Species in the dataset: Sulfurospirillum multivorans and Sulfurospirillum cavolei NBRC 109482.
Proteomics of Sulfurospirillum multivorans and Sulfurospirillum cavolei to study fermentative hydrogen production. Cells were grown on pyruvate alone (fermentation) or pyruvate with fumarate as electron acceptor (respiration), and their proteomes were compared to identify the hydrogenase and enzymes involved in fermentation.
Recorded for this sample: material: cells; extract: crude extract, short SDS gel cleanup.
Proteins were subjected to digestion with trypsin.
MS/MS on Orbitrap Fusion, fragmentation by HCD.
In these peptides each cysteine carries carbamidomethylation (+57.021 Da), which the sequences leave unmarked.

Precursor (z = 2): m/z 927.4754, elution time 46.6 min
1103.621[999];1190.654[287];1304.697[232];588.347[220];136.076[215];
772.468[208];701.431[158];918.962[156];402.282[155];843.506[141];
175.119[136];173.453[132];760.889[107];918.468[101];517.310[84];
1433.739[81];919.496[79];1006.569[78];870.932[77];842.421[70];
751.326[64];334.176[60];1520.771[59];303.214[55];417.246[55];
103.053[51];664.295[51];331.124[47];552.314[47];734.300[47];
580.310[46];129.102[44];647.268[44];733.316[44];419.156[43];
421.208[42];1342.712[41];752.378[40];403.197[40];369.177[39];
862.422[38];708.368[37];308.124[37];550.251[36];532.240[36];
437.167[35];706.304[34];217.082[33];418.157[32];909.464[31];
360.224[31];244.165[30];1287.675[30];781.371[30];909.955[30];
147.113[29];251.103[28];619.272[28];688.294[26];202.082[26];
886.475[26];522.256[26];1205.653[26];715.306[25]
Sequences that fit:
#1 IGYSENSPYAAIADVKR, probability 0.99
Mods: none | Monoisotopic mass: 1852.9319 Da | Explained intensity: 84% | From protein: GMP synthase [glutamine-hydrolyzing] (guaA, A0AA86AM51) | Position in protein: 145-161 | Residues whose order the peaks leave open: none
Annotation:
* 136.076 = Imm-Y
* 175.119 = y1
* 202.082 = internal-NS
* 217.082 = internal-SE
* 251.103 = internal-YS
* 303.214 = y2
* 308.124 = internal-GYS
* 331.124 = internal-SEN
* 334.176 = b3
* 402.282 = y3
* 403.197 = b4-H2O
* 418.157 = internal-SENS
* 421.208 = b4
* 437.167 = internal-GYSE
* 517.310 = y4
* 522.256 = a5
* 532.240 = b5-H2O
* 550.251 = b5
* 552.314 = y10++
* 588.347 = y5
* 647.268 = b6-NH3
* 664.295 = b6
* 701.431 = y6
* 708.368 = y13-H2O++
* 733.316 = b7-H2O
* 734.300 = b7-NH3
* 751.326 = b7
* 752.378 = y14-NH3++
* 760.889 = y14++
* 772.468 = y7
* 842.421 = y15++
* 843.506 = y8
* 862.422 = y16-NH3++
* 870.932 = y16++
* 918.468 = p-H2O++
* 918.962 = p-NH3++
* 1006.569 = y9
* 1103.621 = y10
* 1190.654 = y11
* 1287.675 = y12-NH3
* 1304.697 = y12
* 1433.739 = y13
* 1520.771 = y14